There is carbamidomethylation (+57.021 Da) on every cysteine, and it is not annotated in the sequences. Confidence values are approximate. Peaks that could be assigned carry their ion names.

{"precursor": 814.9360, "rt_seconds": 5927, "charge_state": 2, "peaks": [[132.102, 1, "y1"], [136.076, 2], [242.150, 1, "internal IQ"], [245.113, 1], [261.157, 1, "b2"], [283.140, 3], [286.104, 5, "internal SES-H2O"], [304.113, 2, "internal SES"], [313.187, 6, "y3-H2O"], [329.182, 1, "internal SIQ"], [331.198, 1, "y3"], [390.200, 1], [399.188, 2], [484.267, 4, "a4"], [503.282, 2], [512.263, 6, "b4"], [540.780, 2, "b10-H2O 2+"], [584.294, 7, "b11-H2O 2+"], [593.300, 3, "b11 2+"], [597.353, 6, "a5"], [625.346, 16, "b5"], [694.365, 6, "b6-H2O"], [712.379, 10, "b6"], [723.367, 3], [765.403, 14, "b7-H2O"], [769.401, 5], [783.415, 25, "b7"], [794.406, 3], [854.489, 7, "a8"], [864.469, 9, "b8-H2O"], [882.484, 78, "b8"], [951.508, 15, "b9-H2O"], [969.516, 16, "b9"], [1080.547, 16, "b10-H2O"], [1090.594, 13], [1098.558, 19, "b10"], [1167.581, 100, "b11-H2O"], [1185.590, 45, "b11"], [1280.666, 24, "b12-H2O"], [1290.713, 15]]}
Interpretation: LFNHLSAVSESIQAL
Probability: 0.99
PTMs: none; Molecular formula: C73H117N19O23; Monoisotopic mass: 1627.8570 Da; Error: +0.3 ppm; Explained intensity: 90%; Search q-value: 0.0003; Source protein: Adenylyl cyclase-associated protein 1 (CAP1, Q01518); Residues: 127-141; Organism: Homo sapiens; Peptide ends: one end was not made by the enzyme; Order not shown by the fragments: L1-F2, N3-H4, Q13-A14

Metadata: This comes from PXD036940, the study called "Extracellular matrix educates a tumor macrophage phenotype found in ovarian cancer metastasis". The sample is from Homo sapiens. Sample conditions: clinical group: ovarian cancer metastasis; extract: ECM enrichment, urea solubilization, trypsin digest. Proteins were digested with trypsin. Mass spectrometer: Q Exactive.